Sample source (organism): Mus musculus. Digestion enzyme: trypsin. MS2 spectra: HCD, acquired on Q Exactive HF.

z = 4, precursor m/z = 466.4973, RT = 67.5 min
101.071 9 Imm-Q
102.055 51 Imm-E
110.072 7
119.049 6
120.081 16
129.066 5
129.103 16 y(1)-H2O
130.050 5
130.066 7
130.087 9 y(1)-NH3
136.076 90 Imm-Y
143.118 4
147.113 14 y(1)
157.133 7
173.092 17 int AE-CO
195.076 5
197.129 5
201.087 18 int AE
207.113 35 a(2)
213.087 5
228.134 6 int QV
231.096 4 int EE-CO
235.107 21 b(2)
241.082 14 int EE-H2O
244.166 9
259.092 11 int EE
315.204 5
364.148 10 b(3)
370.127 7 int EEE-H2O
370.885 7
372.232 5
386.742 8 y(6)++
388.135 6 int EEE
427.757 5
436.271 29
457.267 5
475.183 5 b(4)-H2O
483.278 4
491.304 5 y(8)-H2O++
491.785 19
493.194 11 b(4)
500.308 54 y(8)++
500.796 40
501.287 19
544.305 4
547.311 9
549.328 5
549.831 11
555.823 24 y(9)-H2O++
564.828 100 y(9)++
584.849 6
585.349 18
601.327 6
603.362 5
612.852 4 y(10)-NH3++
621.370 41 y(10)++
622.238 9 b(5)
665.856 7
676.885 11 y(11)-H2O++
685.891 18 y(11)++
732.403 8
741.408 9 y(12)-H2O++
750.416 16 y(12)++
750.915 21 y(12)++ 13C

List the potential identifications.
YAEEELEQVREALRK, 0.99

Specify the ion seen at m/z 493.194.
That's b(4) at m/z 493.194, in other words the first 4 residues (YAEE), charge 1+.

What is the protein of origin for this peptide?
Stromal interaction molecule 1 (Stim1, P70302), residues 316 to 330.